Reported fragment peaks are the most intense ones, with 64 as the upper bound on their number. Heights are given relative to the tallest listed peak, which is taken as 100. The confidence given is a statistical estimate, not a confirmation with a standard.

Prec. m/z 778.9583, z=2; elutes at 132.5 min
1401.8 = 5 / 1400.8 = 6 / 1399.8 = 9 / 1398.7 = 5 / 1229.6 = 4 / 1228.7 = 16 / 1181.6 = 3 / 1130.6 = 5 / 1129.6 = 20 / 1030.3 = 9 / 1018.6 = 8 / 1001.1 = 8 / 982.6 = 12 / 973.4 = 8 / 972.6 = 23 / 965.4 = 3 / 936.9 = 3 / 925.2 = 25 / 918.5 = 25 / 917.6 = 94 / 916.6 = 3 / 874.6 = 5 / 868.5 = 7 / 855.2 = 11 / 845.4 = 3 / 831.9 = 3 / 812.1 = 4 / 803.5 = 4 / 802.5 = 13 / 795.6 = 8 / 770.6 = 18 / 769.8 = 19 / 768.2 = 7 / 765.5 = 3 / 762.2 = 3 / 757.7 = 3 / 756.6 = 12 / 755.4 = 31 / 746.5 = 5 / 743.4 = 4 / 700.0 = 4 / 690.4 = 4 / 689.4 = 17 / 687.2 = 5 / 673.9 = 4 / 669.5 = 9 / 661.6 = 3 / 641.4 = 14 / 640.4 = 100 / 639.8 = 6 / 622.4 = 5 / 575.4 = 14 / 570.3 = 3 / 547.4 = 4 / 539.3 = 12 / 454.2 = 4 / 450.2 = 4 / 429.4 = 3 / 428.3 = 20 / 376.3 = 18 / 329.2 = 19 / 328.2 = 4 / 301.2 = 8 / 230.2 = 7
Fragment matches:
a1+: 301.2
b1+: 329.2
y1+: 376.3
b2+: 428.3
b2+ iso1: 429.4
y2+: 539.3
a3+: 547.4
b3+: 575.4
y3-H2O+: 622.4
y3+: 640.4
y3+ iso1: 641.4
b4+: 689.4
b4+ iso1: 690.4
y4+: 755.4
y4+ iso1: 756.6
parent-H2O++: 769.8
b5+: 802.5
b5+ iso1: 803.5
y5+: 868.5
b6+: 917.6
b6+ iso1: 918.5
y6+: 982.6
b7+: 1018.6
y7+: 1129.6
y7+ iso1: 1130.6
b8+: 1181.6
y8+: 1228.7
y8+ iso1: 1229.6
Likeliest peptide: [TMT6plex]-VVFNLN[Deamidated]TYK[TMT6plex] (0.99)
Molecular formula: C68[13C]8H119N13[15N]2O19 | Calculated monoisotopic mass: 1555.9016 Da | Error: +0.3 ppm | Cleavages seen: 8 of 8 | From protein: Integrin alpha-2 (ITGA2, P17301) | Protein positions: 222-230 | Observed mass: 1555.902 Da

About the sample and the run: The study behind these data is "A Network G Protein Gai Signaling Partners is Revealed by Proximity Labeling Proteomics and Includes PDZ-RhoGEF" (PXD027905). The biological material was derived from Homo sapiens. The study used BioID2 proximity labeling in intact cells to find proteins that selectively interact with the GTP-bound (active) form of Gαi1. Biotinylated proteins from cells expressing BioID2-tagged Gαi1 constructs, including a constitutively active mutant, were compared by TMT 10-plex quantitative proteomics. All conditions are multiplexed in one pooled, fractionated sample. The peptides come from proteins digested with trypsin. The peptide ions were fragmented by CID; the mass spectrometer was Orbitrap Fusion. Fragment m/z values are accurate only to about 0.5.